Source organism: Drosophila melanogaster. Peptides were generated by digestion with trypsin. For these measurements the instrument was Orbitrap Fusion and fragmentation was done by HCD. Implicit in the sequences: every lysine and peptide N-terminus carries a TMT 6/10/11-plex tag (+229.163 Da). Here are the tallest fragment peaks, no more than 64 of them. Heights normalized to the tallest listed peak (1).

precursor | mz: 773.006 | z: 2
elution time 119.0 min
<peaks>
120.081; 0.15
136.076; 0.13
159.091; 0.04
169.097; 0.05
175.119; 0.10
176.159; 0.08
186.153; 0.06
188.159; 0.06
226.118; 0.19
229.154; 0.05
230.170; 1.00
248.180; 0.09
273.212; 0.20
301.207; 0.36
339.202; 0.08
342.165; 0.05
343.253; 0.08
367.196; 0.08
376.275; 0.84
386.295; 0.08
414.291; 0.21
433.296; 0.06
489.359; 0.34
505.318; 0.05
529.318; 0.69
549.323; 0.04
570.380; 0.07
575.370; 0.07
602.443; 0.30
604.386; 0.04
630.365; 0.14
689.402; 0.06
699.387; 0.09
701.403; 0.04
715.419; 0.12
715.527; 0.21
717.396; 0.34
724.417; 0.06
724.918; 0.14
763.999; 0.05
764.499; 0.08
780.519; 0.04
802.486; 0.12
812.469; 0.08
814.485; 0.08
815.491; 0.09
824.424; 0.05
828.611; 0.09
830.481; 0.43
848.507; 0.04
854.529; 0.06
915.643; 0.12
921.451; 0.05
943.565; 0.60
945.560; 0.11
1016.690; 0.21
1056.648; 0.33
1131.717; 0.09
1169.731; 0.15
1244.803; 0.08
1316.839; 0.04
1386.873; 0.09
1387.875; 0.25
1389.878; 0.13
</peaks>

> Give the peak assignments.
ion	m/z
y1 +K	376.275
y2 +I	489.359
y3 +L	602.443
y4 +L	715.527
y5 +L	828.611
y6 +S	915.643
y7 +T	1016.690
y8 +D	1131.717
y9 +L	1244.803
b1 +A	301.207
b2 +L	414.291
b3 +D	529.318
b4 +T	630.365
b5 +S	717.396
b6 +L	830.481
b7 +L	943.565
b8 +L	1056.648
b9 +I	1169.731
b5-18	699.387
b6-18	812.469
a1	273.212
a2	386.295
a5	689.402
a6	802.486
parent-18^2	763.999
intact tag	230.170
parent-18^2 isotope	764.499

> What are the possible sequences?
ALDTSLLLIK - 99%

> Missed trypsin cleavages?
No.